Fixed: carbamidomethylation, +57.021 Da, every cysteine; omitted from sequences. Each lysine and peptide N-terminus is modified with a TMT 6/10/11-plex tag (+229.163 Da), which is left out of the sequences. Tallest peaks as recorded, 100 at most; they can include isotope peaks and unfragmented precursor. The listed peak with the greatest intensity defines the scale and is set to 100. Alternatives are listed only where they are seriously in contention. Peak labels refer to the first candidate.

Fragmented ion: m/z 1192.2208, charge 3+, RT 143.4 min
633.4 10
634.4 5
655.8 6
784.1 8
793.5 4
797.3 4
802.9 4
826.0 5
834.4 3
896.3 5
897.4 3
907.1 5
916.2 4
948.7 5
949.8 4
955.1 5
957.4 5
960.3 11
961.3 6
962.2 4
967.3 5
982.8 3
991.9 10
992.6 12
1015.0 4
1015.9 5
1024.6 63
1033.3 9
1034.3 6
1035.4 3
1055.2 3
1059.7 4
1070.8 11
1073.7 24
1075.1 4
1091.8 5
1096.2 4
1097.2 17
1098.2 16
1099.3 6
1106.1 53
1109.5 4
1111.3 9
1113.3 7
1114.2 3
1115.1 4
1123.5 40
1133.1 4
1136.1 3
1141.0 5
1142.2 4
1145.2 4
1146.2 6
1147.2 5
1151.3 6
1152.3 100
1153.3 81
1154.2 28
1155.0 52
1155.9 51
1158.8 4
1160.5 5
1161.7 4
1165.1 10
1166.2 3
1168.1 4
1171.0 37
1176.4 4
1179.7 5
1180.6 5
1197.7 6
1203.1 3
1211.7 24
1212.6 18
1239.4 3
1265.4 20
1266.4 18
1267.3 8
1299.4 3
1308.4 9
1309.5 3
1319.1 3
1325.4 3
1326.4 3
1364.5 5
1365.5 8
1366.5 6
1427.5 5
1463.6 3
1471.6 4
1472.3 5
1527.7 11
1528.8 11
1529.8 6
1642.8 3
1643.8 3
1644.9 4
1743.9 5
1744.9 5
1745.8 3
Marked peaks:
y9 1055.2
y10 +P 1152.3
y11 +I 1265.4
y12 +V 1364.5
y13 +Y 1527.7
b7 960.3
b18^2+ 1155.0
b19^2+ +I 1211.7
b9-H2O 1176.4
y11^2+ or y6 633.4
b8 or b17-NH3^2+ 1097.2
b7 iso1 961.3
y10 iso1 1153.3
y11 iso1 1266.4
y13 iso1 1528.8
Best hit: GM[Oxidation]QELGVHPDQETYTDYVIPCFDSVNSAR via the M+1 peak
Certainty: 55%
Other contenders: GM[Oxidation]Q[Deamidated]ELGVHPDQETYTDYVIPCFDSVNSAR - 10%; GM[Oxidation]QELGVHPDQ[Deamidated]ETYTDYVIPCFDSVNSAR - 10%

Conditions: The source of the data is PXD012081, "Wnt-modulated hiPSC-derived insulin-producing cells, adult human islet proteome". Sample source (organism): Homo sapiens. Sample conditions: run type: fraction series; material: hiPSC-derived pancreatic endocrine cells and adult pancreatic islets (mixed in TMT pool); extract: basic pH reversed-phase peptide fraction. The proteins had been digested by trypsin. Acquisition details: instrument Orbitrap Fusion, fragmentation CID. Fragment m/z values are accurate only to about 0.5.